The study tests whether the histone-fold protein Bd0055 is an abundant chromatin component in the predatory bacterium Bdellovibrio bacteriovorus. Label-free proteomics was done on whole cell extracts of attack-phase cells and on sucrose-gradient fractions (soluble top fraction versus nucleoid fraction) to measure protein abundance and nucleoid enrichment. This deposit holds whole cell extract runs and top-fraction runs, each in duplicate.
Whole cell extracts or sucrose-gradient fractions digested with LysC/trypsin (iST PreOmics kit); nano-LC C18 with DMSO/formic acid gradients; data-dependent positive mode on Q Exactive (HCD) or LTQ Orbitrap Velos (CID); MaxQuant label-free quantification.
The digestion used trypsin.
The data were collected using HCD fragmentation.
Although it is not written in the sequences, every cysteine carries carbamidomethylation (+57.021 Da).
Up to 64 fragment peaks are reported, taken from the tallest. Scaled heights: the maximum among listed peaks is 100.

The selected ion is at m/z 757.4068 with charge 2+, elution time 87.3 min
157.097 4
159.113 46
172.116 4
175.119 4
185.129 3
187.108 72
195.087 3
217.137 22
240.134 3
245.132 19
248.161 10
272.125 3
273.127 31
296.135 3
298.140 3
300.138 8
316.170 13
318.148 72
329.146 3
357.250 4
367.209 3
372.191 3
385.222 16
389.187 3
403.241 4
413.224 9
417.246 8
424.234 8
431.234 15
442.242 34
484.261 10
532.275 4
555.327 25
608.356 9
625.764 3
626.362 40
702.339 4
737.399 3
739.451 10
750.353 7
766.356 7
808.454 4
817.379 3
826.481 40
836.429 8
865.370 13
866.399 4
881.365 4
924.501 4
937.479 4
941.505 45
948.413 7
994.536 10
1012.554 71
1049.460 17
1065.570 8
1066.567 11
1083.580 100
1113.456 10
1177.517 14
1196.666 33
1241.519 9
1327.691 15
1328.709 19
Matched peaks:
a2: 159.113
internal LA: 185.129
b2: 187.108
internal GH: 195.087
internal ML-CO: 217.137
internal ML: 245.132
y2: 248.161
internal GHT: 296.135
b3-H2O: 300.138
internal MLA: 316.170
b3: 318.148
y3-H2O: 367.209
y3: 385.222
a4: 403.241
b4-H2O: 413.224
y4-H2O: 424.234
b4: 431.234
y4: 442.242
b5-H2O: 484.261
y5: 555.327
y6-H2O: 608.356
y6: 626.362
y7: 739.451
y8: 826.481
y9: 941.505
y10-H2O: 994.536
y10: 1012.554
y11-H2O: 1065.570
y11-NH3: 1066.567
y11: 1083.580
y12: 1196.666
y13: 1327.691
ID: SVMLAADSIALGHTK
Confidence in the match: high, 99%
Close rivals: none in contention
Modified residues: none
Formula: C65H112N18O21S
Theoretical neutral mass: 1512.7970 Da
From protein: Acetyl-CoA acetyltransferase (B9G79_08670, A0A1Z3N832)
Stretches of unproven order: S1-V2, T14-K15
Likely also present: DGVGATM[+15.9949]DSMDLER (2+, m/z 756.82): y1 175.119, b3 272.125, b4 329.146, y3 417.246, y4 532.275, y7 865.370, y9 1113.456, y11 1241.519